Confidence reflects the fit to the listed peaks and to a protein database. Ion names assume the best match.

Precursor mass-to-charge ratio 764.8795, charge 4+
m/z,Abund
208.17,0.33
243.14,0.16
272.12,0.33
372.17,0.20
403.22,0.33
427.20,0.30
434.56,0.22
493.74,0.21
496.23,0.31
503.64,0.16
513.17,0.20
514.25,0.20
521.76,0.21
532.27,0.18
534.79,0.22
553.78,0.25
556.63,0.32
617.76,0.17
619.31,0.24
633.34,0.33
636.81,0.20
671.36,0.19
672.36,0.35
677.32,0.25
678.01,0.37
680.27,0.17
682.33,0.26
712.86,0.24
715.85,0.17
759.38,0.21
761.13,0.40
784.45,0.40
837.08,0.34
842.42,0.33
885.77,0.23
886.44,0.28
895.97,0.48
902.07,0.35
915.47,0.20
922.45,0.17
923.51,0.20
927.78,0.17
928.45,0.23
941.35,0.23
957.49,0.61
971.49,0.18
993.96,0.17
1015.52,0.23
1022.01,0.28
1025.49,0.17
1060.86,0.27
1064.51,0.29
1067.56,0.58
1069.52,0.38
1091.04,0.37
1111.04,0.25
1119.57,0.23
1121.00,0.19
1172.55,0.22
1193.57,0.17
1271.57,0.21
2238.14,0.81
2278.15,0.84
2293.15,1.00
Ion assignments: y19 at 2238.14 | y9 at 1067.56 | y6 at 784.45 | b4 at 403.22 | b3-H2O at 272.12 | y21^3+ at 842.42 | y19-NH3^2+ at 1111.04 | y12^2+ at 712.86 | y19^2+ at 1119.57 | b5-H2O at 514.25 | y5 at 671.36 | b5 at 532.27 | b21^2+ at 1193.57
Match: STTLEWTTPVEHIHGNWPGEIPHVYR - 90%
Modifications: none
Molecular formula: C140H202N38O40
Precursor mass error: -1.7 ppm
Matched intensity: 23%
Bond coverage: 7 of 25
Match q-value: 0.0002
Residues whose order the peaks leave open: S1-L4, W6-T7, T8-H14, G15-W17, P18-E20, P22-R26

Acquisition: Species sampled: Flavobacterium johnsoniae. enzyme=trypsin. MS used: timsTOF Pro.